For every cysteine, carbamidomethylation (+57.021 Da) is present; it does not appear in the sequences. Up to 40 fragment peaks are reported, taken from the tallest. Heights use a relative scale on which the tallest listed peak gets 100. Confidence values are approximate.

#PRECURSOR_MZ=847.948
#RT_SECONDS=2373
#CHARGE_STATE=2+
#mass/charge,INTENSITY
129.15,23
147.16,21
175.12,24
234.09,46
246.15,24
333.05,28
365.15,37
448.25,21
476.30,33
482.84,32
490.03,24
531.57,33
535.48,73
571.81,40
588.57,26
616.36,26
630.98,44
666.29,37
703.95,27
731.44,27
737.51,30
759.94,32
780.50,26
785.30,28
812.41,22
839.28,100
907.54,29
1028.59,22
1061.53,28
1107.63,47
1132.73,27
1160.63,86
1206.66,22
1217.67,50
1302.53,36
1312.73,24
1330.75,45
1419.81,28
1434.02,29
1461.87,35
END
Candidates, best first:
#1 YVGRPASASTAVGLMSK - confident
Chemical formula: C73H123N21O23S
Matched intensity: 57%
Bond coverage: 8 of 16
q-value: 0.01
Measured neutral mass: 1693.881 Da
Residues whose order the peaks leave open: Y1-R4, P5-S7, A8-A11
Fragment annotation: 129.15 y1-H2O; 147.16 y1; 234.09 y2; 246.15 b2-NH3; 365.15 y3; 448.25 a4; 476.30 b4; 482.84 y10++; 531.57 b11++; 535.48 y5; 616.36 a6 or y6-H2O; 731.44 b7; 839.28 prec-H2O++; 1061.53 b11; 1132.73 a12; 1160.63 b12; 1217.67 b13; 1312.73 b14-H2O; 1330.75 b14; 1461.87 b15

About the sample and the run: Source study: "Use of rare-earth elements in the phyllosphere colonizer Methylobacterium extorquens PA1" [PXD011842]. The sample originates from Methylorubrum extorquens PA1. Sample conditions: strain: PA1; material: bacterial cells. Protein digestion was performed with trypsin. Acquired on Orbitrap Fusion with HCD. Expect fragment mass errors of up to 0.5 m/z.